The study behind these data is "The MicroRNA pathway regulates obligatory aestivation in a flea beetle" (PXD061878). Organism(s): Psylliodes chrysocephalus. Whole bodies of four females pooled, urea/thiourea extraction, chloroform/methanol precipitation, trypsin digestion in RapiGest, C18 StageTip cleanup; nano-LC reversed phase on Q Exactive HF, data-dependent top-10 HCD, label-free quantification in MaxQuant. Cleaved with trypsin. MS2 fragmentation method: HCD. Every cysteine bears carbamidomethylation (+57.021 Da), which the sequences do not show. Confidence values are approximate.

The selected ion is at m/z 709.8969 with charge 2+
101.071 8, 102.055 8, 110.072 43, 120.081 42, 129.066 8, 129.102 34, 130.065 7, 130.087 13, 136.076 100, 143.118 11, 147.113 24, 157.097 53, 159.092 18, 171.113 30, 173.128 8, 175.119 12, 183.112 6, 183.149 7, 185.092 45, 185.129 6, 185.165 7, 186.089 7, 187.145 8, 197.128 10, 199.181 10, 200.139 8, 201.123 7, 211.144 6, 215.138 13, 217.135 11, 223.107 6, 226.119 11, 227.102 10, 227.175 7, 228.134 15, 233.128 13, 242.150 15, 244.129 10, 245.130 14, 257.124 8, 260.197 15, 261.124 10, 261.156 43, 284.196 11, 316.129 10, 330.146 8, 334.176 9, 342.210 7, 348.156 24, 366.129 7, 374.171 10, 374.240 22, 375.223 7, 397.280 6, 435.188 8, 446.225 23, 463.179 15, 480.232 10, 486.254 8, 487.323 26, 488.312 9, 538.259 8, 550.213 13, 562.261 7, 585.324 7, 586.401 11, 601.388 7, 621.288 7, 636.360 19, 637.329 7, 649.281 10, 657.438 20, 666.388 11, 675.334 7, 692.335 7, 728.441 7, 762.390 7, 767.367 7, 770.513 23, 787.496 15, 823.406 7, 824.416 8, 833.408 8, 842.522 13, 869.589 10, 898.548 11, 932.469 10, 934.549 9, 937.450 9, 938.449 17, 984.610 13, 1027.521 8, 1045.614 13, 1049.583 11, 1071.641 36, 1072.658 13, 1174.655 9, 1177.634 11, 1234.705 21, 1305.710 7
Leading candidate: SPYSDVLAVLINK, 99%
PTMs: none; Theoretical neutral mass: 1417.7817 Da; Bonds covered: 11 of 12; From protein: Isopentenyl diphosphate synthase (ids3, A0A140AZ60); Protein positions: 377-389; Organism: Psylliodes chrysocephalus; Measured neutral mass: 1417.779 Da
Matched peaks: 129.102 (y1-H2O); 130.087 (y1-NH3); 136.076 (imm(Y)); 147.113 (y1); 157.097 (a2); 185.092 (b2); 244.129 (y2-NH3); 261.156 (y2); 284.196 (internal VLA); 330.146 (b3-H2O); 348.156 (b3); 366.129 (internal YSD); 374.240 (y3); 397.280 (internal LAVL); 435.188 (b4); 463.179 (internal PYSD); 487.323 (y4); 550.213 (b5); 621.288 (a6); 649.281 (b6); 666.388 (y12²⁺); 675.334 (internal PYSDVL); 770.513 (y7); 833.408 (b8); 869.589 (y8); 932.469 (b9); 984.610 (y9); 1071.641 (y10); 1234.705 (y11)